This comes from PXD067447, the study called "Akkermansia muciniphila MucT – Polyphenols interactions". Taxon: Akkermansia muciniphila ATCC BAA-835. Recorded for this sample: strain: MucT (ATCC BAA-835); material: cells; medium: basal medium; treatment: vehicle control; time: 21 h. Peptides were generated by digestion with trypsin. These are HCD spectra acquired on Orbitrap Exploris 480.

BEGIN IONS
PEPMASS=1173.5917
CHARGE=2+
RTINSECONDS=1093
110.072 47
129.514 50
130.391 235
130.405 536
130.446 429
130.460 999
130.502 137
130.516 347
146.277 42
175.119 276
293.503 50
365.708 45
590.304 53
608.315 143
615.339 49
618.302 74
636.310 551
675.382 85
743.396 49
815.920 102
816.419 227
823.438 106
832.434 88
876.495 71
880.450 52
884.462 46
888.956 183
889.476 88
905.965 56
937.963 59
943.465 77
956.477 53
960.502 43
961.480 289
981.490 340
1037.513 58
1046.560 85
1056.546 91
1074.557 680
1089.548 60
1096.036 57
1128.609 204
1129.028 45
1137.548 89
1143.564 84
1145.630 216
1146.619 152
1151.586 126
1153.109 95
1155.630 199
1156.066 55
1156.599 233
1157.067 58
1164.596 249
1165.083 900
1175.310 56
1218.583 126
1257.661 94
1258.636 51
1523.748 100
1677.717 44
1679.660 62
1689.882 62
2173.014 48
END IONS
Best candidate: VGVEANPRHEEAGGLSGAPLTER
Posterior probability: 90%
PTMs: none | Mass error: -1.5 ppm | Intensity explained: 34% | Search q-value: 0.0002 | Species: Akkermansia muciniphila
Assignments: y(1) (175.119), y(5) (615.339), y(7) (743.396), y(12) (1128.609), y(13) (1257.661), y(15) (1523.748), y(17)++ (888.956), y(19)++ (981.490), b(8) (823.438), b(9) (960.502), b(10) (1089.548), b(11) (1218.583), y(17)-NH3++ (880.450), y(20)-NH3++ (1037.513), b(9)-NH3 (943.465), b(12)-H2O++ (636.310), parent-H2O++ (1164.596), parent-NH3++ (1165.083), imm(H) (110.072)